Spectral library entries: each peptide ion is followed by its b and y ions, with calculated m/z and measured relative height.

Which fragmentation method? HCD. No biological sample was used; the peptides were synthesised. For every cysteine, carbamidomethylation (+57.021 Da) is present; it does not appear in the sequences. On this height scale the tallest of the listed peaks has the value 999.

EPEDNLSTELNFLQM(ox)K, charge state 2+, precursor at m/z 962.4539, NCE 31
[
> 1226.609:999 (y(10))
> 294.148:538 (y(2))
> 535.291:521 (y(4))
> 1139.577:497 (y(9))
> 796.402:474 (y(6))
> 909.486:396 (y(7))
> 422.207:379 (y(3))
> 682.359:363 (y(5))
> 1038.529:317 (y(8))
> 1339.693:165 (y(11))
> 698.299:156 (b(6))
> 585.215:112 (b(5))
> 147.113:111 (y(1))
> 227.103:98 (b(2))
> 897.933:78 (y(15)^2)
> 1453.736:60 (y(12))
> 1568.762:59 (y(13))
> 785.331:43 (b(7))
> 471.172:42 (b(4))
> 1128.505:40 (b(10))
> 1015.421:33 (b(9))
> 1242.548:30 (b(11))
> 356.145:18 (b(3))
> 1697.805:16 (y(14))
> 886.379:15 (b(8))
]

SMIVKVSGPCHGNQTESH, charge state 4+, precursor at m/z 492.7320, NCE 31
[
> 655.763:999 (y(12)^2)
> 705.297:768 (y(13)^2)
> 769.344:561 (y(14)^2)
> 156.077:541 (y(1))
> 513.232:511 (y(14)^3)
> 243.109:404 (y(2))
> 219.080:364 (b(2))
> 583.949:320 (y(16)^3)
> 612.247:302 (y(11)^2)
> 772.322:238 (y(7))
> 546.255:218 (y(15)^3)
> 583.736:122 (y(10)^2)
> 473.199:110 (y(4))
> 818.878:104 (y(15)^2)
> 909.381:95 (y(8))
> 455.194:90 (y(8)^2)
> 627.630:82 (y(17)^3)
> 372.151:79 (y(3))
> 715.301:71 (y(6))
> 332.164:61 (b(3))
> 1069.412:51 (y(9))
> 601.258:20 (y(5))
> 1310.518:18 (y(12))
> 431.232:15 (b(4))
> 1166.464:15 (y(10))
> 535.209:14 (y(9)^2)
> 301.132:11 (y(5)^2)
]

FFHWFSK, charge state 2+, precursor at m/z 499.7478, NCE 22
[
> 704.352:999 (y(5))
> 352.679:846 (y(5)^2)
> 567.293:400 (y(4))
> 426.214:346 (y(6)^2)
> 432.203:305 (b(3))
> 295.144:250 (b(2))
> 851.420:160 (y(6))
> 852.383:160 (b(6))
> 234.145:123 (y(2))
> 147.113:119 (y(1))
> 381.213:116 (y(3))
> 765.351:100 (b(5))
> 618.282:83 (b(4))
]

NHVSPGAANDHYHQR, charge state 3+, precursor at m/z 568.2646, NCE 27
[
> 676.808:999 (y(12)^2)
> 252.109:750 (b(2))
> 633.292:687 (y(11)^2)
> 726.342:683 (y(13)^2)
> 351.178:382 (b(3))
> 370.683:166 (y(5)^2)
> 438.210:126 (b(4))
> 603.300:116 (y(4))
> 740.359:93 (y(5))
> 440.236:87 (y(3))
> 632.279:75 (b(12)^2)
]

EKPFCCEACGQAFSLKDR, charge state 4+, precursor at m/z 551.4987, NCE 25
[
> 591.290:999 (y(10)^2)
> 626.809:649 (y(11)^2)
> 511.275:578 (y(9)^2)
> 649.283:364 (y(16)^3)
> 691.330:157 (y(12)^2)
> 394.529:126 (y(10)^3)
> 771.345:92 (y(13)^2)
> 618.357:88 (y(5))
> 836.462:82 (y(7))
> 765.425:81 (y(6))
> 567.910:76 (y(14)^3)
> 514.566:71 (y(13)^3)
> 418.735:68 (y(7)^2)
> 418.208:44 (y(11)^3)
> 482.764:41 (y(8)^2)
> 175.119:39 (y(1))
> 851.361:32 (y(14)^2)
> 1021.543:30 (y(9))
> 531.325:28 (y(4))
> 951.370:28 (b(7))
> 418.241:25 (y(3))
> 476.189:24 (b(7)^2)
> 511.707:24 (b(8)^2)
> 662.297:21 (b(5))
> 290.146:21 (y(2))
> 258.145:19 (b(2))
> 691.982:18 (y(17)^3)
> 502.266:17 (b(4))
> 1022.407:16 (b(8))
> 383.216:16 (y(6)^2)
> 924.895:15 (y(15)^2)
> 822.327:12 (b(6))
> 616.932:11 (y(15)^3)
> 309.682:10 (y(5)^2)
> 964.521:9 (y(8))
> 1181.573:5 (y(10))
> 893.373:4 (b(15)^2)
> 1252.610:4 (y(11))
]

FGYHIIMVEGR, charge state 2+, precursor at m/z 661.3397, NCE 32
[
> 704.376:999 (y(6))
> 817.460:653 (y(7))
> 477.763:403 (y(8)^2)
> 591.292:364 (y(5))
> 505.219:359 (b(4))
> 618.303:247 (b(5))
> 954.519:178 (y(8))
> 232.140:164 (y(2))
> 1174.604:146 (y(10))
> 587.805:134 (y(10)^2)
> 460.251:115 (y(4))
> 175.119:100 (y(1))
> 731.388:100 (b(6))
> 361.183:85 (y(3))
> 559.295:61 (y(9)^2)
> 862.428:60 (b(7))
> 205.097:42 (b(2))
]

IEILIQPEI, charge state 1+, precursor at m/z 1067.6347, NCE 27
[
> 469.302:999 (b(4))
> 356.218:848 (b(3))
> 358.197:452 (y(3))
> 243.134:373 (b(2))
> 582.386:321 (b(5))
> 710.445:252 (b(6))
> 486.256:233 (y(4))
> 261.145:67 (y(2))
> 807.497:21 (b(7))
> 936.540:16 (b(8))
]